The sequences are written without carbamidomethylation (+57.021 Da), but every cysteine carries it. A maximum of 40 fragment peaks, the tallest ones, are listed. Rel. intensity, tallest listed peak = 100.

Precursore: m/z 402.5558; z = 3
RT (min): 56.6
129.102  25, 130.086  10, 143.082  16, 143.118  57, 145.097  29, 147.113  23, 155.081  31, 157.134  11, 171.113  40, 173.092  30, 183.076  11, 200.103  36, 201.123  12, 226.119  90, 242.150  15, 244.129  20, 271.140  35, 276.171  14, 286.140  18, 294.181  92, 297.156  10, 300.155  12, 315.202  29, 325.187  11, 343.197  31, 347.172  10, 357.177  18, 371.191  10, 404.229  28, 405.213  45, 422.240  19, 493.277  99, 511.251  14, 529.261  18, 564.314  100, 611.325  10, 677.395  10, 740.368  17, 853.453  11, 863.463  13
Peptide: ATAVADIAAQFK (99%)
Mods: none
Elemental formula: C54H88N14O17
Theoretical neutral mass: 1204.6452 Da
Bond coverage: 9 of 11
From protein: Large ribosomal subunit protein uL10 (rplJ, P9WHE7)
Measured neutral mass: 1204.646 Da
Explained peaks:
- y1, 147.113
- y2, 294.181
- y3, 422.240
- y4, 493.277
- y5, 564.314
- y6, 677.395
- y8, 863.463
- b2, 173.092
- b3, 244.129
- b4, 343.197
- b6, 529.261
- y1-H2O, 129.102
- y1-NH3, 130.086
- y2-H2O, 276.171
- y3-H2O, 404.229
- y3-NH3, 405.213
- b2-H2O, 155.081
- b3-H2O, 226.119
- b4-H2O, 325.187
- b6-H2O, 511.251
- a2, 145.097
- a4, 315.202
- internal AA, 143.082
- internal AV-CO, 143.118
- internal AV, 171.113
- internal AQ, 200.103
- internal AAQ, 271.140
- internal VAD, 286.140
- internal ADI, 300.155
- internal AQF, 347.172
- internal AVAD, 357.177
- internal ADIA, 371.191
Further peaks fit a co-eluting peptide: LAGLLEELGHR, charge 3, m/z 403.23; its peaks: b3 242.150, y5 611.325, y6 740.368, y7 853.453

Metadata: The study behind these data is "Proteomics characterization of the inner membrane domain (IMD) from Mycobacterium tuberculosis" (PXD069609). Organism: Mycobacterium tuberculosis TBR27. Membrane fractions pelleted, SDS-PAGE short run, in-gel trypsin digestion; nanoLC on C18 column, 150 min gradient, Q Exactive DDA, HCD. Sample details: material: inner membrane domain fraction; medium: Middlebrook 7H9 with OADC. Proteolysis was carried out with trypsin. Analysis was carried out on Q Exactive.